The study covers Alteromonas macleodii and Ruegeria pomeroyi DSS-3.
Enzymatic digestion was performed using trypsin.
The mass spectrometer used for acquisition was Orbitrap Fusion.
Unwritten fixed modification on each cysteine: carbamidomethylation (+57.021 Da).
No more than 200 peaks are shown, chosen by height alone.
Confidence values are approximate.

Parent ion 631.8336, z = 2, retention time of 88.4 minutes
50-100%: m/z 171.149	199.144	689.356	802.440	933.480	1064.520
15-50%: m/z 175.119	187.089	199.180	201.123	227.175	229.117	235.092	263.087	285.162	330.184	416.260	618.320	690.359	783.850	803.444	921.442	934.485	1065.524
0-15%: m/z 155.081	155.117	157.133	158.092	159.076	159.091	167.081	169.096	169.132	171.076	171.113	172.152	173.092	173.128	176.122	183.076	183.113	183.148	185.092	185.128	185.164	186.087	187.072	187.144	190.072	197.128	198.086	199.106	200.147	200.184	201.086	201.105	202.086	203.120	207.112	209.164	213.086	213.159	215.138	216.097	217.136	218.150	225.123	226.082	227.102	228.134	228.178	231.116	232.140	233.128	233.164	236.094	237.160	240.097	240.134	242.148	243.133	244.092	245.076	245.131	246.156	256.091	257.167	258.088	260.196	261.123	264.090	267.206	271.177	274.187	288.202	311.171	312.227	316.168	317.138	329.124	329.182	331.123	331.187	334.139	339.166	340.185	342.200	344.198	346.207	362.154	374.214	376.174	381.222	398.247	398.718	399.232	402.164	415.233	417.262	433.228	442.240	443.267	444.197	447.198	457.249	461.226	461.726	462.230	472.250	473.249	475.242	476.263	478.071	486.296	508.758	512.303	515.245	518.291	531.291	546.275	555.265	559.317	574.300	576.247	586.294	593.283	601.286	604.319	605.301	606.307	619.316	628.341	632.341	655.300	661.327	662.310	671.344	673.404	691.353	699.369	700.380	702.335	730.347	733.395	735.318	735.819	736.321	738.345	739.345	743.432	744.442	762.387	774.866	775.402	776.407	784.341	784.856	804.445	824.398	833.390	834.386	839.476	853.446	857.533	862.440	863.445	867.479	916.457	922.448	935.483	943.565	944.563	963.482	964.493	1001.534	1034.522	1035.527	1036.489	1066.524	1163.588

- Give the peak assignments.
  157.133	int LA-CO
158.092	y_1-NH3+
159.076	int AS
171.149	a_2+
172.152	a_2+ M+1
175.119	y_1+
176.122	y_1+ M+1
185.128	int LA
199.144	b_2+
200.147	b_2+ M+1
203.120	int VM-CO
216.097	int DQ-CO
217.136	int ML-CO
231.116	int VM
235.092	int MM-CO
236.094	int MM-CO M+1
242.148	int QL
244.092	int DQ
245.131	int ML
263.087	int MM
264.090	int MM M+1
271.177	y_2-NH3+
288.202	y_2+
316.168	int MLA
330.184	b_3+
331.123	int SDQ
331.187	b_3+ M+1
362.154	int VMM
376.174	int MML
398.247	y_3-H2O+
399.232	y_3-NH3+
402.164	int ASDQ
416.260	y_3+
417.262	y_3+ M+1
433.228	a_4+
461.226	b_4+
462.230	b_4+ M+1
475.242	int VMML
531.291	y_4+
618.320	y_5+
671.344	y_6-H2O+
689.356	y_6+
690.359	y_6+ M+1
802.440	y_7+
803.444	y_7+ M+1
804.445	y_7+ M+2
916.457	y_8-NH3+
933.480	y_8+
934.485	y_8+ M+1
935.483	y_8+ M+2
1064.520	y_9+
1065.524	y_9+ M+1
1066.524	y_9+ M+2
1163.588	y_10+

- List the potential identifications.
  VVMMLASDQLR [99%]

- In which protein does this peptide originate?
  4-hydroxythreonine-4-phosphate dehydrogenase (pdxA-1, Q5LQN1, Ruegeria pomeroyi), residues 141 to 151.

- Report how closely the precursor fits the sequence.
  The expected m/z is 631.8334, making the error +0.3 ppm.